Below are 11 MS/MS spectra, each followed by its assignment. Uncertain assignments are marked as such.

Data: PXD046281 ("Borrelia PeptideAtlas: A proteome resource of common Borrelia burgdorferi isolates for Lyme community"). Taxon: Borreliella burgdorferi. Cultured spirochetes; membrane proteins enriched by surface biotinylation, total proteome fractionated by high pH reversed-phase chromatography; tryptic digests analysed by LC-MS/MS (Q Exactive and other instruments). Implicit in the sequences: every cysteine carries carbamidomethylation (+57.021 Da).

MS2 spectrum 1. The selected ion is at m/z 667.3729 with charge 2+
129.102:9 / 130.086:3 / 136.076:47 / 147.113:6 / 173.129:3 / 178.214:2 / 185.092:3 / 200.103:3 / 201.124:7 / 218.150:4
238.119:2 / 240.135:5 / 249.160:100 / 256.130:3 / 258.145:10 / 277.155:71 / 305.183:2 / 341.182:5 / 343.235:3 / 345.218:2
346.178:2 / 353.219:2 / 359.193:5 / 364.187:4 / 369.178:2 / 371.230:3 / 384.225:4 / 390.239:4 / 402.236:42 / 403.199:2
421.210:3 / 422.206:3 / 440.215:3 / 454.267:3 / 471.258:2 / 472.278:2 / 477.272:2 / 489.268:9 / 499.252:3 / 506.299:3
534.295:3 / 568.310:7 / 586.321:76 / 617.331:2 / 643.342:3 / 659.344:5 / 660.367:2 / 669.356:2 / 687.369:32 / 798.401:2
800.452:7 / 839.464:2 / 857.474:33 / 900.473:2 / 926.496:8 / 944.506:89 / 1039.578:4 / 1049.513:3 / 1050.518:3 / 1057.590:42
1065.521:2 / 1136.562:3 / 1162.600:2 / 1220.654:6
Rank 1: no confident match

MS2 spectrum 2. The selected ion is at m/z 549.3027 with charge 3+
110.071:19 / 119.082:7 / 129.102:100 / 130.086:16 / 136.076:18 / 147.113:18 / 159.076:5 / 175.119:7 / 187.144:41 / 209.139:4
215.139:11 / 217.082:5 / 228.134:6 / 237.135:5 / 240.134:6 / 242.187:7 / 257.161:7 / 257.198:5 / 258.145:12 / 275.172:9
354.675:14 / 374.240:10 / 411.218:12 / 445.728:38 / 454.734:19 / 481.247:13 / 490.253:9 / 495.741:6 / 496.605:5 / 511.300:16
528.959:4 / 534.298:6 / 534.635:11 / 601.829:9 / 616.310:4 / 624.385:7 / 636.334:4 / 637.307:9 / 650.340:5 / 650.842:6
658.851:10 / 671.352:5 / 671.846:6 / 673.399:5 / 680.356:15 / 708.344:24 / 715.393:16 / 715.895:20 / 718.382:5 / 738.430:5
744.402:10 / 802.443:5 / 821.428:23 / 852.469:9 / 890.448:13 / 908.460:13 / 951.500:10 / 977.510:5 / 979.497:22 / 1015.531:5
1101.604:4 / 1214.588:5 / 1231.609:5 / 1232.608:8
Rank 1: (ac)-IKKSEYNNLHVQK via the M+3 peak [very high]
Explained intensity: 41%
Assignments: [(129.102, "y1-H2O"), (110.071, "immonium H"), (147.113, "y1"), (136.076, "immonium Y"), (130.086, "y1-NH3"), (511.300, "y4"), (680.356, "y11²⁺"), (258.145, "y2-NH3"), (374.240, "y3"), (744.402, "y12²⁺"), (275.172, "y2"), (852.469, "y7"), (1232.608, "y10+i"), (624.385, "y5"), (257.161, "y2-H2O"), (671.846, "y11-NH3²⁺"), (1015.531, "y8"), (738.430, "y6"), (671.352, "y11-H2O²⁺"), (1231.609, "y10"), (496.605, "y12³⁺"), (1214.588, "y10-NH3"), (616.310, "y10²⁺")]

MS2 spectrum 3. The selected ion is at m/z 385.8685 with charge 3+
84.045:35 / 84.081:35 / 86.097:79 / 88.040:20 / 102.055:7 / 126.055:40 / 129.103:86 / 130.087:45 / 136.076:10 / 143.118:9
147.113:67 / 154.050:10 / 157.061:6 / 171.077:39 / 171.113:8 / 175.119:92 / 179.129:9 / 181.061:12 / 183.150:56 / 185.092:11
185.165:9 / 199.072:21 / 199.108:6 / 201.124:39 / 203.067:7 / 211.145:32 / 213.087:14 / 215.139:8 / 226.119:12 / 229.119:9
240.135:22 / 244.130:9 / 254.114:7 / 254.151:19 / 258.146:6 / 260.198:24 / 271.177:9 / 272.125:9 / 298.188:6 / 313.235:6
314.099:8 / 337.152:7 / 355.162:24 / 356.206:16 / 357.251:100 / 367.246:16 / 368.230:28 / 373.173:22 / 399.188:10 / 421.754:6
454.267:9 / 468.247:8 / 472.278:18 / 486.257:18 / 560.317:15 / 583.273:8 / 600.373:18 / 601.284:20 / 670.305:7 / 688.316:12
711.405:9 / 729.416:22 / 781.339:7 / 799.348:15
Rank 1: (pyro)-ESDLEKDPIK [very high]
Explained intensity: 71%
Assignments: [(357.251, "y3"), (129.103, "y1-H2O"), (86.097, "immonium L/I"), (147.113, "y1"), (183.150, "int. PI-CO"), (130.087, "y1-NH3"), (171.077, "a2"), (201.124, "int. DL-CO"), (84.045, "a1"), (84.081, "immonium K-NH3"), (211.145, "int. PI"), (260.198, "y2"), (355.162, "int. EKD-H2O"), (240.135, "int. EK-H2O"), (729.416, "y6"), (373.173, "int. EKD"), (199.072, "b2"), (88.040, "immonium D"), (600.373, "y5"), (486.257, "int. DLEK"), (472.278, "y4"), (356.206, "y6-H2O²⁺"), (799.348, "b7"), (213.087, "int. DP"), (181.061, "b2-H2O"), (185.092, "int. DP-CO"), (244.130, "int. KD"), (229.119, "int. DL"), (454.267, "y4-H2O"), (179.129, "y3²⁺"), (711.405, "y6-H2O"), (314.099, "b3"), (203.067, "int. SD"), (781.339, "b7-H2O"), (102.055, "immonium E"), (258.146, "int. EK"), (421.754, "y7²⁺")]

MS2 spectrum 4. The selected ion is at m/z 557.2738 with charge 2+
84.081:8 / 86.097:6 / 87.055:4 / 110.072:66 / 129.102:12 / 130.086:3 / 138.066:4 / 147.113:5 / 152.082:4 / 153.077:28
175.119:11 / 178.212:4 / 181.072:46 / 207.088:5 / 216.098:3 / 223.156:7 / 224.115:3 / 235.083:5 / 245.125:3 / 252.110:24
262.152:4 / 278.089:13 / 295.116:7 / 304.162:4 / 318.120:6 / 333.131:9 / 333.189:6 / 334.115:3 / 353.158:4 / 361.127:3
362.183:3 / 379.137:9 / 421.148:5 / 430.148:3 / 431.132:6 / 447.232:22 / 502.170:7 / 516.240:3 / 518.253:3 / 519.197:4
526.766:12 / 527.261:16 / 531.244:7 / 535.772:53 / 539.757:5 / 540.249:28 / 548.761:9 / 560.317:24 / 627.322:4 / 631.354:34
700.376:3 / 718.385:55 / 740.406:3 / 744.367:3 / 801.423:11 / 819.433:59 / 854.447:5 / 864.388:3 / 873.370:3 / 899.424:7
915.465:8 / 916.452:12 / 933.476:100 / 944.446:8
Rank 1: (ac)-HNTSAINASR via the M+1 peak [high]
Explained intensity: 51%
Assignments: [(933.476, "y9"), (110.072, "immonium H"), (819.433, "y8"), (718.385, "y7"), (631.354, "y6"), (560.317, "y5"), (447.232, "y4"), (916.452, "y9-NH3"), (801.423, "y8-H2O"), (175.119, "y1"), (915.465, "y9-H2O"), (86.097, "immonium L/I"), (333.189, "y3"), (262.152, "y2"), (87.055, "immonium N"), (152.082, "a1"), (245.125, "y2-NH3"), (700.376, "y7-H2O"), (216.098, "int. NT")]

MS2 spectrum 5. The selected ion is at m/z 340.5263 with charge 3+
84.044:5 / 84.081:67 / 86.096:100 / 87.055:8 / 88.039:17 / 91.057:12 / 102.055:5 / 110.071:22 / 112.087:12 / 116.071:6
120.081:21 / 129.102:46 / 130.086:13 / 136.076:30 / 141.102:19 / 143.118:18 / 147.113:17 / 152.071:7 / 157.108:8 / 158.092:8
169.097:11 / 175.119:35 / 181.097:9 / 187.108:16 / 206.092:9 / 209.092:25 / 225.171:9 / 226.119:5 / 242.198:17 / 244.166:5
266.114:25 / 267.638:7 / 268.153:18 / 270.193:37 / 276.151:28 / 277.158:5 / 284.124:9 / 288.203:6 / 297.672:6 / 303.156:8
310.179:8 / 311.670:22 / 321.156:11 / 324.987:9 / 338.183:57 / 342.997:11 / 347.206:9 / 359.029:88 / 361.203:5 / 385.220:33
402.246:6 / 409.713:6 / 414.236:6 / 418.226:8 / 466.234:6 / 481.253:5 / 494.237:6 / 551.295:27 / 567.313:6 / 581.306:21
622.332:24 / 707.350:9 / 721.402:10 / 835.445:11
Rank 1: IRQAM(ox)KEK [very high]
Explained intensity: 39%
Assignments: [(86.096, "immonium L/I"), (84.081, "immonium K-NH3"), (129.102, "y1-H2O"), (270.193, "b2"), (276.151, "y2"), (551.295, "y4"), (622.332, "y5"), (311.670, "y5²⁺"), (147.113, "y1"), (242.198, "a2"), (130.086, "y1-NH3"), (112.087, "immonium R-NH3"), (303.156, "y5-NH3²⁺"), (267.638, "y4-NH3²⁺"), (84.044, "immonium E-H2O"), (277.158, "y2+i"), (102.055, "immonium E")]

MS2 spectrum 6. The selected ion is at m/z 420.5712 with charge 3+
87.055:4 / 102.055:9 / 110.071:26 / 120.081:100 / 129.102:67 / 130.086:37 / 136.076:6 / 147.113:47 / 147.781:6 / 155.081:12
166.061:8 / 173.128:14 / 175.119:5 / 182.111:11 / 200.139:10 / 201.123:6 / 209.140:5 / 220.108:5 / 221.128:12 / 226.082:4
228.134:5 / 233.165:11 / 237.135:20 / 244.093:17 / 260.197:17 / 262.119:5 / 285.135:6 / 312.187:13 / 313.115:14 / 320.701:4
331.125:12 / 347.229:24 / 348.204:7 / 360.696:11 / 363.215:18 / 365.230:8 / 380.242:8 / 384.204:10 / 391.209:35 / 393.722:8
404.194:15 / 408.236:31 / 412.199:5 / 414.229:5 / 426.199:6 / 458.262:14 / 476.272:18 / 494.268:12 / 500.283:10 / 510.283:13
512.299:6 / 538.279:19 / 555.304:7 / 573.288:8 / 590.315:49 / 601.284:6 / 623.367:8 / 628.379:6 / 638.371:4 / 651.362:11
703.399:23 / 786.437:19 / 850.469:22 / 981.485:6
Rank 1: unidentified

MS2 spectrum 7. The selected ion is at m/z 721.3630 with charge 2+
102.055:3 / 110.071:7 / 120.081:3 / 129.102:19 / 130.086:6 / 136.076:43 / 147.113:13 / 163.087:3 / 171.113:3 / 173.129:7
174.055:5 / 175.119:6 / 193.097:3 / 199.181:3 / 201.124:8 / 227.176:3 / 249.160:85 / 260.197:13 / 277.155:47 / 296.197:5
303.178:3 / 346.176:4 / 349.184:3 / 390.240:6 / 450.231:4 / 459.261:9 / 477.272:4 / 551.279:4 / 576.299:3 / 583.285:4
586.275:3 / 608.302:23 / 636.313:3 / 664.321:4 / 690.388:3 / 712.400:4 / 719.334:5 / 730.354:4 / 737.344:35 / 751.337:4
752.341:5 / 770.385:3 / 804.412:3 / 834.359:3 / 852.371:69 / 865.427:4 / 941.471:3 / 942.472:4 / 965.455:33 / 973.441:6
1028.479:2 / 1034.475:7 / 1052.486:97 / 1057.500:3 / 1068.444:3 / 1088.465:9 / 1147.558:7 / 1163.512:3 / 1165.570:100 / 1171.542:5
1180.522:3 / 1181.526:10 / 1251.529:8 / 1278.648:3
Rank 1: unknown

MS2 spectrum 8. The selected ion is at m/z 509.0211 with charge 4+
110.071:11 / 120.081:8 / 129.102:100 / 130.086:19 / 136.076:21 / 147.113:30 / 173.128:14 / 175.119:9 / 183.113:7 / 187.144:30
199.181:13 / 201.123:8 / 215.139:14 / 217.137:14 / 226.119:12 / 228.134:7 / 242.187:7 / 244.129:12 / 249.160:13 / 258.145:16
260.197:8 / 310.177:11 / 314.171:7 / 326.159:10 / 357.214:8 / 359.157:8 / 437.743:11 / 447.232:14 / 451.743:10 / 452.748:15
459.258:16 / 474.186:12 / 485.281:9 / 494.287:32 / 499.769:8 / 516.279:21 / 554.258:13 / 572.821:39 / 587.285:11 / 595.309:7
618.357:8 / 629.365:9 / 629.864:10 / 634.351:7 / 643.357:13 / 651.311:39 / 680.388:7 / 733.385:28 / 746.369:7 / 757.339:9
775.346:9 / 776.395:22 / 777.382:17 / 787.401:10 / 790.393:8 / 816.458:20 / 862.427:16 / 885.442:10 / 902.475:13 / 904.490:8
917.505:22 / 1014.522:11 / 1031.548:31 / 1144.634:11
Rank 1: unassigned

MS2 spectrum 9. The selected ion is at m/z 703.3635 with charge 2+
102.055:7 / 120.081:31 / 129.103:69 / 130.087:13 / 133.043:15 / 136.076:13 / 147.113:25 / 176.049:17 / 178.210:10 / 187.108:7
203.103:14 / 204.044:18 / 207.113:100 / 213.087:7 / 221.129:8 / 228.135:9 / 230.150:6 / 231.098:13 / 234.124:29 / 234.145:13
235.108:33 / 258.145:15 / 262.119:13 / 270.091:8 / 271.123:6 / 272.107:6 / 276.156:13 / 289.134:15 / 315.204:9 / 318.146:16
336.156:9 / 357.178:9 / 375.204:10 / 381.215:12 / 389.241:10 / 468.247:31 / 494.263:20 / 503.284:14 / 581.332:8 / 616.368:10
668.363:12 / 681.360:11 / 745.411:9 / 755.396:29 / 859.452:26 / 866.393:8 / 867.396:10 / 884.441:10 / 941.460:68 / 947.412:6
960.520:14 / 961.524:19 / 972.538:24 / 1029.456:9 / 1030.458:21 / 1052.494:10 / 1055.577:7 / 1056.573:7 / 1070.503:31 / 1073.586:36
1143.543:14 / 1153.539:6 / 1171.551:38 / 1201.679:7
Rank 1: (ac)-CKTLNELNLEK via the M+2 peak [high]
Explained intensity: 28%
Assignments: [(129.103, "y1-H2O"), (1073.586, "y9"), (859.452, "y7"), (147.113, "y1"), (972.538, "y8"), (258.145, "y2-H2O"), (133.043, "immonium C(cam)"), (503.284, "y4"), (130.087, "y1-NH3"), (276.156, "y2"), (389.241, "y3"), (616.368, "y5"), (745.411, "y6"), (357.178, "int. LNE"), (1201.679, "y10"), (1056.573, "y9-H2O+i"), (1055.577, "y9-H2O"), (102.055, "immonium E")]

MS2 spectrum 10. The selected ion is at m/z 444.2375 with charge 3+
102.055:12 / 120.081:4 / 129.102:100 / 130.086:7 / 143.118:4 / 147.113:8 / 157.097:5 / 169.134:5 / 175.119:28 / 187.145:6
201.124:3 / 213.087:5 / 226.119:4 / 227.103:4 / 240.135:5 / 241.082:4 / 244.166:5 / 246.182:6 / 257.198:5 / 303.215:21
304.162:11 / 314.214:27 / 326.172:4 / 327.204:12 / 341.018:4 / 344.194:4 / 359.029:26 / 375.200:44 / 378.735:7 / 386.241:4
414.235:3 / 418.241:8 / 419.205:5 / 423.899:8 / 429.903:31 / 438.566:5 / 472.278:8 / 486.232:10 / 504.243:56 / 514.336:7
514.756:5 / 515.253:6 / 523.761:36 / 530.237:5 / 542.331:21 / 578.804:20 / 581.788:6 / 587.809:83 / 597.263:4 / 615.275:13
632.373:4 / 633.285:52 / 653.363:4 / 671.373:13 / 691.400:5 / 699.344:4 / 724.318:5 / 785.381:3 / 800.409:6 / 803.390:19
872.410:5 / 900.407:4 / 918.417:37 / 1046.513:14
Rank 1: (ac)-IKKDGLEEAER via the M+1 peak [high]
Explained intensity: 51%
Assignments: [(587.809, "y10²⁺"), (504.243, "y4"), (633.285, "y5"), (375.200, "y3"), (918.417, "y8"), (523.761, "y9²⁺"), (175.119, "y1"), (578.804, "y10-H2O²⁺"), (803.390, "y7"), (1046.513, "y9"), (615.275, "y5-H2O"), (102.055, "immonium E"), (304.162, "y2"), (486.232, "y4-H2O"), (515.253, "y9-H2O²⁺+i"), (514.756, "y9-H2O²⁺"), (257.198, "int. KK"), (900.407, "y8-H2O"), (414.235, "int. KDGL"), (785.381, "y7-H2O")]

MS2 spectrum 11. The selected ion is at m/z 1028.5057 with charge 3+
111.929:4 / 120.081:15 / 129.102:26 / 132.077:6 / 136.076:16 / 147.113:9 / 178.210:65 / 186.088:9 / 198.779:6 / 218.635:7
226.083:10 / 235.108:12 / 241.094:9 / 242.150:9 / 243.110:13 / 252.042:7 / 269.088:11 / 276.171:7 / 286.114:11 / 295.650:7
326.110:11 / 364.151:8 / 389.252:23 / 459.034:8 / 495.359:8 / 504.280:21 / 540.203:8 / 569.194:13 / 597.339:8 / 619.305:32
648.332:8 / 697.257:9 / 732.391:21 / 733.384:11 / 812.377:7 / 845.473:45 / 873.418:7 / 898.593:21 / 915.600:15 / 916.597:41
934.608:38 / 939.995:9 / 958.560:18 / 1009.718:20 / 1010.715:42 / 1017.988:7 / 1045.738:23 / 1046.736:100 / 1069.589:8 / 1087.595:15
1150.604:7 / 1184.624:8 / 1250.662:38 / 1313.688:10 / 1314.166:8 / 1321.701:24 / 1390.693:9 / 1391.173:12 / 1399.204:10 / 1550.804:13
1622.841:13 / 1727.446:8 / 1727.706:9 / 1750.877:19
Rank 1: (ac)-N(deam)QGNEEAASIFKEATQAYEILIDDNKK via the M+1 peak [low]; or (ac)-NQGN(deam)EEAASIFKEATQAYEILIDDNKK via the M+1 peak [very low]
Assignments for the leading candidate: [(845.473, "y7"), (1250.662, "y10"), (619.305, "y5"), (129.102, "y1-H2O"), (1321.701, "y11"), (389.252, "y3"), (504.280, "y4"), (732.391, "y6"), (1750.877, "y15"), (958.560, "y8"), (136.076, "immonium Y"), (120.081, "immonium F"), (1087.595, "y9"), (1550.804, "y13"), (1391.173, "y25-NH3²⁺+i"), (733.384, "y6+i"), (1399.204, "y25²⁺"), (147.113, "y1"), (939.995, "y16²⁺"), (1390.693, "y25-NH3²⁺"), (1184.624, "y21²⁺"), (364.151, "int. AYE"), (1069.589, "y9-H2O")]